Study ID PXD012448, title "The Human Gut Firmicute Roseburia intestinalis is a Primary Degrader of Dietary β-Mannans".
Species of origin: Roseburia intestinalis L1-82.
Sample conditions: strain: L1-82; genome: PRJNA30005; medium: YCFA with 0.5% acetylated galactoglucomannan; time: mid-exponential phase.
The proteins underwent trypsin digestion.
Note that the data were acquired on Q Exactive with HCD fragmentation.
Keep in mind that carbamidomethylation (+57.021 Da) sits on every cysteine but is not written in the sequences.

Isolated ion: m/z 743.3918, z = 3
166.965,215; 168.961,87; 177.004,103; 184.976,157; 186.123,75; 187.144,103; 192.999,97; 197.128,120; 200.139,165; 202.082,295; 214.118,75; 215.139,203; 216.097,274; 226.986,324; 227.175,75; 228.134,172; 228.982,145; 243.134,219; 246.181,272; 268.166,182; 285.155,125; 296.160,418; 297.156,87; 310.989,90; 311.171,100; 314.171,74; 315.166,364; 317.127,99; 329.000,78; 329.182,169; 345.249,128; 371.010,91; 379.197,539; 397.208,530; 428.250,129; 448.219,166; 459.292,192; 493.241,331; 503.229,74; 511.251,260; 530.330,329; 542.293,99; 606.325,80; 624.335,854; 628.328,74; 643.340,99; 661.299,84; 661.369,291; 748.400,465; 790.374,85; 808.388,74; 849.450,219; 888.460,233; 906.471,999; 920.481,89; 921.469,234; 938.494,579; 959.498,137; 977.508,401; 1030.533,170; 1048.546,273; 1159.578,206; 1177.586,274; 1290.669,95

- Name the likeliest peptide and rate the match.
  [-17.0265]-QALTNLSNLLEAAGTSMANVVK
Certainty: very strong
Runners-up: none found

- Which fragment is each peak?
  int(NV-CO)	186.123
int(LT-CO)	187.144
int(LT-H2O)	197.128
int(NL-CO)	200.139
int(SN)	202.082
int(NV)	214.118
int(LT)	215.139
int(TN)	216.097
int(LL)	227.175
int(NL)	228.134
int(LE)	243.134
y2	246.181
a3	268.166
int(ANV)	285.155
b3	296.160
int(NLS-H2O)	297.156
int(LTN-H2O)	311.171
int(LEA)	314.171
int(NLS)	315.166
int(MAN)	317.127
int(LTN)	329.182
y3	345.249
b4-H2O	379.197
b4	397.208
int(LSNL)	428.250
y4	459.292
b5-H2O	493.241
b5	511.251
y5	530.330
b6-H2O	606.325
b6	624.335
y6	661.369
y7	748.400
b8-NH3	808.388
y8	849.450
y9-H2O	888.460
y9	906.471
b9-H2O	920.481
b9-NH3	921.469
b9	938.494
y10-H2O	959.498
y10	977.508
y11-H2O	1030.533
y11	1048.546
y12-H2O	1159.578
y12	1177.586
y13	1290.669

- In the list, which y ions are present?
  y2, y3, y4, y5, y6, y7, y8, y9, y10, y11, y12 and y13.

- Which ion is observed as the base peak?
  m/z 906.471: y9, the last 9 residues (GTSMANVVK), charge 1+.

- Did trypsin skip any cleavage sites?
  No missed sites.